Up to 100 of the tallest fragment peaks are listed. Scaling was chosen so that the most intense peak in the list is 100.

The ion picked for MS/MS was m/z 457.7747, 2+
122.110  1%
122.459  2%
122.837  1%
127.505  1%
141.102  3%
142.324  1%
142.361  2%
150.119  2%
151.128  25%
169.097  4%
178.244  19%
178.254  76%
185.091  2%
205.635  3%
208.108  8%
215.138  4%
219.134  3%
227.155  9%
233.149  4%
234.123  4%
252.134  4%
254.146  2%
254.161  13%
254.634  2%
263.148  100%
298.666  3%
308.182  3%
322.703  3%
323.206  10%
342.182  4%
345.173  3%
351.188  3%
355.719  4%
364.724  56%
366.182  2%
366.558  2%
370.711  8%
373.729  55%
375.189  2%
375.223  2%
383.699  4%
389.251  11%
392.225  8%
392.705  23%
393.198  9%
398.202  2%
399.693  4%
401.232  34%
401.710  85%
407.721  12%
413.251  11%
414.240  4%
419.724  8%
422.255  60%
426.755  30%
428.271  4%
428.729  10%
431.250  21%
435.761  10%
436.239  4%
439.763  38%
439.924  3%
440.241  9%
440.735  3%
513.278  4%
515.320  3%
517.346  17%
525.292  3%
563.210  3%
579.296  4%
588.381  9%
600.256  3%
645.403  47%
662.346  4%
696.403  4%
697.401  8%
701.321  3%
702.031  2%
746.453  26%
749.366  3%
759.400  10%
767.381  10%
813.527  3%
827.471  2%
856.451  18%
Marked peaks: 233.149 -> y2 | 389.251 -> y3 | 517.346 -> y4 | 588.381 -> y5 | 645.403 -> y6 | 323.206 -> y6^2 | 746.453 -> y7 | 373.729 -> y7^2 | 422.255 -> y8^2 | 169.097 -> b2 | 398.202 -> b5 | 392.225 -> b8^2 | 215.138 -> y2-18 | 364.724 -> y7-18^2 | 413.251 -> y8-18^2 | 252.134 -> b3-18 | 141.102 -> a2
Interpretation: APTGAKRTL [99%]
Mods: none
Molecular formula: C39H71N13O12
Calculated mass: 913.5345 Da
Error: +0.4 ppm
Backbone bonds with an ion: 8 of 8
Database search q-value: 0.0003
From protein: RNA exonuclease 1 homolog (REXO1, Q8N1G1)
Protein's organism: Homo sapiens
Neutral mass: 913.535 Da

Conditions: The sample was obtained from Homo sapiens. Conditions of this sample: strain: JY cell line. Prep note: protease digestion skipped. Frag. method: CID.